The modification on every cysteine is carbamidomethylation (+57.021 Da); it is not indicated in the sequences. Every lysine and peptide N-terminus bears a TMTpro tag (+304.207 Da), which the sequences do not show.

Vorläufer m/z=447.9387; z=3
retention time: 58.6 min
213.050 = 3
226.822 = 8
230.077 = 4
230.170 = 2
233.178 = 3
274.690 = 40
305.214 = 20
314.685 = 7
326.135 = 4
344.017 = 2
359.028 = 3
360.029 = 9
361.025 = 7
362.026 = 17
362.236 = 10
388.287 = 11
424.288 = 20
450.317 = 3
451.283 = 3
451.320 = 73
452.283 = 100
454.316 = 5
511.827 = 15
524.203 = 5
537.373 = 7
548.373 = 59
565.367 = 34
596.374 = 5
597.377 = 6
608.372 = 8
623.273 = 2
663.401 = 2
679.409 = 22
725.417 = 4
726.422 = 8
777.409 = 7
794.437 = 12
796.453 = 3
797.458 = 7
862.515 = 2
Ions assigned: 451.320 [y1] | 548.373 [y2] | 274.690 [y2^2+] | 679.409 [b4] | 305.214 [tag ion] | 794.437 [b5] | 663.401 [y3]
Putative IDs:
  LGFGDPK | 0.75
Measured neutral mass: 1340.794 Da

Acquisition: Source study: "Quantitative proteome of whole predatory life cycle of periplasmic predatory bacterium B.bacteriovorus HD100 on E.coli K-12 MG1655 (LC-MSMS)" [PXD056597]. Species sampled: Bdellovibrio bacteriovorus HD100. Conditions of this sample: strain: HD100 and K-12 MG1655; material: cell pellet; genotype: wild type; medium: Ca/HEPES buffer. The proteins were cleaved with trypsin. Run on Orbitrap Fusion Lumos.